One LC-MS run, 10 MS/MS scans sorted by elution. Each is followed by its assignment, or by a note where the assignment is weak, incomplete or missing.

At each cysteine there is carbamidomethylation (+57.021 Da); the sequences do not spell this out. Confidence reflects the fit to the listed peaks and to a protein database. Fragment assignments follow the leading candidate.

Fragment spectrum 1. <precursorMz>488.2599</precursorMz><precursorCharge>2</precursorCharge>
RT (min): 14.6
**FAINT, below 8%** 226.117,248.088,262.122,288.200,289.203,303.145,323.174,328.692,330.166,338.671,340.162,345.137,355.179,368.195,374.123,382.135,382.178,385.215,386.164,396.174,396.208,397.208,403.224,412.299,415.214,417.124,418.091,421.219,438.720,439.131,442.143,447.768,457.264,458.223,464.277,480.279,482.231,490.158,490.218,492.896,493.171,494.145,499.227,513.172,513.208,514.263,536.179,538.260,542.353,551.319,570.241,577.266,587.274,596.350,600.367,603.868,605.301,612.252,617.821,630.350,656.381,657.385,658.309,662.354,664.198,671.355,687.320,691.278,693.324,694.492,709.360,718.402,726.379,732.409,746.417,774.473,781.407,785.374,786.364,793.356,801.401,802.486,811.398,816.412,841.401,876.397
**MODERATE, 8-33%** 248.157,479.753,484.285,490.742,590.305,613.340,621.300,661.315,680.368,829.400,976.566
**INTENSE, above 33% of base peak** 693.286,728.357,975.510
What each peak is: none made
Best hit: unassigned

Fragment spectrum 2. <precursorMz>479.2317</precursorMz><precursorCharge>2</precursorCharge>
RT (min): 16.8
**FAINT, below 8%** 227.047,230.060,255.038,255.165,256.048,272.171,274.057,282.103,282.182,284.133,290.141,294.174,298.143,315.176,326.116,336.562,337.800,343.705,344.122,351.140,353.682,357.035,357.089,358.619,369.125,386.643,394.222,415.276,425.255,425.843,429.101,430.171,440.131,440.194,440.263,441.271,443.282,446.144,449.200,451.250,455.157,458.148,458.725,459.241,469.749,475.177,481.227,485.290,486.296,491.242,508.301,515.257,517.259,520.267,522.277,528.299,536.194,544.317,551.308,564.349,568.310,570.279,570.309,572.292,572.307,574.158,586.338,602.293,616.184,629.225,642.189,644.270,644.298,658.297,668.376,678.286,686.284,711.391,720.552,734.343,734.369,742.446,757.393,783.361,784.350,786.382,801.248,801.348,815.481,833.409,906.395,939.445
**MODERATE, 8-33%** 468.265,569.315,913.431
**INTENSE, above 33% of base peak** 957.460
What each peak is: y4+ at 515.257, y5+ +E at 644.298, y6+ +I at 757.393, b7+ at 783.361, prec+ at 957.460
Best hit: EAIEDPQR
Certainty: long shot
Alternative assignments: EAIEGAPDR [long shot]
The evidence is split between these peptides.

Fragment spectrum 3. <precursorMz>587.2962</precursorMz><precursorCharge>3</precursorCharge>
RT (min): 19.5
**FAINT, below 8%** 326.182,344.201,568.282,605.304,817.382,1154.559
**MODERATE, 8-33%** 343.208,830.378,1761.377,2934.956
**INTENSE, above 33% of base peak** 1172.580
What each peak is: none made
Best hit: no peptide assigned
Some peaks fit a peptide that may have been co-isolated: ARQPDFDPAR (2+), giving y3+ at 343.208, b5+ at 568.282, y5+ at 605.304, y7+ at 817.382, b7+ at 830.378

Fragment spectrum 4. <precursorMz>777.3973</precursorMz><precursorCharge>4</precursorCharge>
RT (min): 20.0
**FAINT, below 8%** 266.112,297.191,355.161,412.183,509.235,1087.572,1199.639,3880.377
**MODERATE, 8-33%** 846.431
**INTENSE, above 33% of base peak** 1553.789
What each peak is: none made
Best hit: no confident match

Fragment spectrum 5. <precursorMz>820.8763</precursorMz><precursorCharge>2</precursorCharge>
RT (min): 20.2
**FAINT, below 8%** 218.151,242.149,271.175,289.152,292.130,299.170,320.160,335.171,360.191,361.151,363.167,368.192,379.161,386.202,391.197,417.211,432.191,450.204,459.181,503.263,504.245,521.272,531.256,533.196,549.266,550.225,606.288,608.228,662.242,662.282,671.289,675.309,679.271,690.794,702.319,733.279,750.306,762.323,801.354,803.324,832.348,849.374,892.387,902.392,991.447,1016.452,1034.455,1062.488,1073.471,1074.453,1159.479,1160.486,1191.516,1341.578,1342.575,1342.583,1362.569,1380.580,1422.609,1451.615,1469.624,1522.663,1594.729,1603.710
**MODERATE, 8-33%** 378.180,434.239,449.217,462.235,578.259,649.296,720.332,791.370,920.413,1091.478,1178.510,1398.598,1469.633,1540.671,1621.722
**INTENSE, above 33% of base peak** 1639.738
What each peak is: none made
Best hit: not identified
Some peaks fit a peptide that may have been co-isolated: VAAGYSGNEAAAEACAK (2+), giving y2+ at 218.151, b3+ at 242.149, b4+ at 299.170, y3+ at 378.180, y4+ at 449.217, b5+ at 462.235, b6+ at 549.266, y5+ at 578.259, b7+ at 606.288, y6+ at 649.296, b8+ at 720.332, y8+ at 791.370, b9+ at 849.374, b10+ at 920.413, b11+ at 991.447, y10+ at 1034.455, b12+ at 1062.488, y11+ at 1091.478, y12+ at 1178.510, y13+ at 1341.578, y14+ at 1398.598, y15+ at 1469.633, y16+ at 1540.671

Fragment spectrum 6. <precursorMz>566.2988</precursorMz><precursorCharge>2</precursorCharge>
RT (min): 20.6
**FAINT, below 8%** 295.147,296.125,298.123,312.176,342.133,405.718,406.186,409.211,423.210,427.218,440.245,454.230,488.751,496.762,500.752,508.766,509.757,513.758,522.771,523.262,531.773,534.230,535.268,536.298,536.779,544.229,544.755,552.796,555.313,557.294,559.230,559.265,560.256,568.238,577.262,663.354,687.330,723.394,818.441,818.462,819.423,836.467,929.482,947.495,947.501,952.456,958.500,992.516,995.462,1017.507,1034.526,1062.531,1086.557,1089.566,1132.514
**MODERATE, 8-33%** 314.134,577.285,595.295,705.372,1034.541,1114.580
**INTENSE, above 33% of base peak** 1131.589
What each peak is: none made
Best hit: no reliable match

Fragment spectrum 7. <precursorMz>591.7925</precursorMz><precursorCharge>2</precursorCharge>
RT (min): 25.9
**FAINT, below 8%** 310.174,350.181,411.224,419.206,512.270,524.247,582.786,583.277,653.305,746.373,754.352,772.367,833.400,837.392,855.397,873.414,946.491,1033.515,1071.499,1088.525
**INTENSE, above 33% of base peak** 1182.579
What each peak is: none made
Best hit: no confident match

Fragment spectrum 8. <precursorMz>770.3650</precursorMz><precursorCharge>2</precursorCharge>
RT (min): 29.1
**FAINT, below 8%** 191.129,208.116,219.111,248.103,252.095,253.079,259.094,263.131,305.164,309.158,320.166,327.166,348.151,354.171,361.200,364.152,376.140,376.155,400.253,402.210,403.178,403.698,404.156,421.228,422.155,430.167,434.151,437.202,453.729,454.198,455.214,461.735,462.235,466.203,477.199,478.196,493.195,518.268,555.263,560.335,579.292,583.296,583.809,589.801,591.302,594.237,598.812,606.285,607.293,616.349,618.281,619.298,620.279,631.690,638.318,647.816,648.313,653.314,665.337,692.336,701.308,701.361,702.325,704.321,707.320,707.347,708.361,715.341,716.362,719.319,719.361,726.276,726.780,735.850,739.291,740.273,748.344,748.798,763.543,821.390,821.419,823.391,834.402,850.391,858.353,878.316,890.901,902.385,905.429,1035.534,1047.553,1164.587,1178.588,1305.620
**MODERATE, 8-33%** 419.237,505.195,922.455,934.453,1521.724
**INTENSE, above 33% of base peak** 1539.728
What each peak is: none made
Best hit: none found

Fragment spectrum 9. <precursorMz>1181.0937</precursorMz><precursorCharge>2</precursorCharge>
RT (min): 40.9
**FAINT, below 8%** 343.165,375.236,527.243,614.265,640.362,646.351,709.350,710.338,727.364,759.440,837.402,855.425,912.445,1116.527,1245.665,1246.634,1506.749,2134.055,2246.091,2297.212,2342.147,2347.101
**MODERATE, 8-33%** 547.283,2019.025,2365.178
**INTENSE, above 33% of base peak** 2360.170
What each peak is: none made
Best hit: no peptide assigned
Some peaks fit a peptide that may have been co-isolated: LNDPSSIQGGFNSGNLLVGDISR (2+), giving y3+ at 375.236, b5+ at 527.243, y5+ at 547.283, y6+ at 646.351, b7+ at 727.364, y7+ at 759.440, b8+ at 855.425, b9+ at 912.445, b11+ at 1116.527

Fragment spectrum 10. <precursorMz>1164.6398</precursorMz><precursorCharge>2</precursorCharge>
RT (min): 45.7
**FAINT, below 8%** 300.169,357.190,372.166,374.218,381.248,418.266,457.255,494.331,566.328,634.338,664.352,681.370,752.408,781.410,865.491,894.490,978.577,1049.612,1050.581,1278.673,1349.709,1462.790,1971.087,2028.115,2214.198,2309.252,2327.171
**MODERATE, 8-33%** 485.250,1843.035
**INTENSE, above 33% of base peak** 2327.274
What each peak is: none made
Best hit: unassigned

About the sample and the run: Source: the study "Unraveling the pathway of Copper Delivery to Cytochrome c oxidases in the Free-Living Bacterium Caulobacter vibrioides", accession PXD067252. The specimen is from Caulobacter vibrioides NA1000. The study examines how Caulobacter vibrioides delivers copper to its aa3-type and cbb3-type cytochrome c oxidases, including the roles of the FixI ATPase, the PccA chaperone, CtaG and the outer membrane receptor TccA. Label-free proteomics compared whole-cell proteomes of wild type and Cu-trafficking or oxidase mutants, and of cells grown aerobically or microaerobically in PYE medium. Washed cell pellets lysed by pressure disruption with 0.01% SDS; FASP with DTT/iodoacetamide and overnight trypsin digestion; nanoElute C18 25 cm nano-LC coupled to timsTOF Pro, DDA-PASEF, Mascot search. Sample conditions: strain: NA1000; material: whole cells. Digestion was done with trypsin. Analysis was carried out on timsTOF Pro.